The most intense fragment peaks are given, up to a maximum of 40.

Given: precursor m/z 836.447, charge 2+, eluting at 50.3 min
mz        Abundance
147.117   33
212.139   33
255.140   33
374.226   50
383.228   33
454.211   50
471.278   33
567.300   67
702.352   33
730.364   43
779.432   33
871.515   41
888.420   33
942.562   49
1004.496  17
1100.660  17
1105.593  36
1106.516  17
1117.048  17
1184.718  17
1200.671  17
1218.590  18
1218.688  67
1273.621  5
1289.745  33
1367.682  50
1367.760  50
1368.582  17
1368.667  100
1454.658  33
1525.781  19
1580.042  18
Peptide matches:
  (itraq8)-C(mmts)LYASVLTAQPR, probability 90%
Elemental formula: C66[13C]7H122N19[15N]O20S2
Calculated monoisotopic mass: 1670.8791 Da
Source protein: Elongation factor 2 (EEF2, P13639)
Protein positions: 728-739
Order not shown by the fragments: V6-R12
Peak labels:
| m/z | ion |
|---|---|
| 454.211 | b(1)+ |
| 567.300 | b(2)+ |
| 702.352 | a(3)+ |
| 730.364 | b(3)+ |
| 871.515 | y(8)+ |
| 888.420 | b(5)+ |
| 1105.593 | y(10)+ |
| 1200.671 | y(11)-H2O+ |
| 1218.688 | y(11)+ |

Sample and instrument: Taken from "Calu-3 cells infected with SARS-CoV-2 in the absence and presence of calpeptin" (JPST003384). The sample under study is from Homo sapiens. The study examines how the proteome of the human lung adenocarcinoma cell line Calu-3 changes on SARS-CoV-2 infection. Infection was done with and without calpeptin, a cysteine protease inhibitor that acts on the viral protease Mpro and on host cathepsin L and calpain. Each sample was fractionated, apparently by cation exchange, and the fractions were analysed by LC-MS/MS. Sample conditions: strain: Calu-3; material: cells. Peptides were produced with trypsin as the protease. Mass spectrometer: TripleTOF 5600.